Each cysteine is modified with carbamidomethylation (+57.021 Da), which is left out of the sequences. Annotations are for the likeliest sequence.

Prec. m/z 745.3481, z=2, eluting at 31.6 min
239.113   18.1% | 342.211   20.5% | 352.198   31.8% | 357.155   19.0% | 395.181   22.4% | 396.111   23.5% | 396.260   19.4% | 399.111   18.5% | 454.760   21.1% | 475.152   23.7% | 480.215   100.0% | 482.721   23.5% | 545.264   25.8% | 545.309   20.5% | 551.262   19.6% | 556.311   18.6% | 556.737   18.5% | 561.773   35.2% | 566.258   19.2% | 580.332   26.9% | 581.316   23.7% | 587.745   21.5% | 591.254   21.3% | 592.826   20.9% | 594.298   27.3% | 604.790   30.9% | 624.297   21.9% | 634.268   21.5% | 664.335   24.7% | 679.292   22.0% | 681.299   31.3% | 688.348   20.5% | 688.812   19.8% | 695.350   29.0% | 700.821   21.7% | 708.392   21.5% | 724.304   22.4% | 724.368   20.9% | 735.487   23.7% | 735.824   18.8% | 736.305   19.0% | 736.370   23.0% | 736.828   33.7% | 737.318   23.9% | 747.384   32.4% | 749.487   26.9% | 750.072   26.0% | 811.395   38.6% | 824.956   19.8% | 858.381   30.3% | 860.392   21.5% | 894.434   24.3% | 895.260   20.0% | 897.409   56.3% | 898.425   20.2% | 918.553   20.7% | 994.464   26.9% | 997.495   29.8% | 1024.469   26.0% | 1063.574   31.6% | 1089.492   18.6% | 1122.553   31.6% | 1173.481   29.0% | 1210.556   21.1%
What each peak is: [(480.215, "b5"), (664.335, "b7"), (679.292, "y6"), (688.812, "y13^2"), (736.828, "precursor-NH3^2"), (811.395, "b8"), (897.409, "y8"), (898.425, "b9"), (1173.481, "b11")]
Matches:
1) LGGDHLAFSCDVAK - 0.99
Elemental formula: C64H100N18O21S; Calculated monoisotopic mass: 1488.7031 Da; Mass error: -14.4 ppm; Share of listed intensity explained: 21%; Neutral mass: 1488.682 Da; Order taken from the database: G2-H5, C10-D11, V12-K14

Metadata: The sample: organism: Macaca fascicularis; material: sperm. Digestion: trypsin. Data were collected on timsTOF Pro.